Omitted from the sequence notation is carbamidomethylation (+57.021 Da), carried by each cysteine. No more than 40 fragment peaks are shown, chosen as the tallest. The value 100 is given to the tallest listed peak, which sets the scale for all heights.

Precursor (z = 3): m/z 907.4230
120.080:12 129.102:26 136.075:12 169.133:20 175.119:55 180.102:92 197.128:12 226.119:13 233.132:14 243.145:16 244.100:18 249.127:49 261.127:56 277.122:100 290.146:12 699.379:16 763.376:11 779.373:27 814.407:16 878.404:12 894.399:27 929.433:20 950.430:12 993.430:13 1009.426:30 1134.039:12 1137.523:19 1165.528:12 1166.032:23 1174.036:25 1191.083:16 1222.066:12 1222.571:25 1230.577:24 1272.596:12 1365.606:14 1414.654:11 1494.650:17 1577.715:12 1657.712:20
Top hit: IM[+15.9949]LGGSFVNKYENNKDDNIM[+31.9898]VDR (highly likely)
PTMs: oxidation on M2 and dioxidation on M20 | Molecular formula: C114H182N32O41S2 | Intensity explained: 66% | Bond coverage: 12 of 22 | Measured neutral mass: 2719.247 Da | Residues the ladder does not order: I1-M2, G4-V8, N9-K10, N18-V21
Labelled peaks: 175.119 y1 +R, 290.146 y2 +D, 779.373 y6, 894.399 y7 +D, 1009.426 y8 +D, 1137.523 y9 +K, 1365.606 y11 +NN, 1494.650 y12 +E, 1657.712 y13 +Y, 950.430 y15^2 +NK, 1174.036 y20^2, 1230.577 y21^2 +L, 261.127 b2 +IM[+15.9949], 1165.528 y20-17^2, 1222.066 y21-17^2, 197.128 b2-64, 233.132 a2, 243.145 internal NK, 249.127 internal IM[+31.9898]-28, 277.122 internal IM[+31.9898], 120.080 immonium F, 136.075 immonium Y, 1166.032 y20-17^2 13C, 1222.571 y21-17^2 13C

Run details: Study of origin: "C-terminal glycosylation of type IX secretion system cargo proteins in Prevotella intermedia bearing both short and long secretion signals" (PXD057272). Sampled organism(s): Prevotella intermedia ATCC 25611 = DSM 20706. Sample details: strain: ATCC 25611; medium: brain-heart infusion and tryptic soy broth with hemin, vitamin K and cysteine; time: 24 h growth. Proteins were digested with trypsin. Acquisition instrument: Orbitrap Fusion Lumos.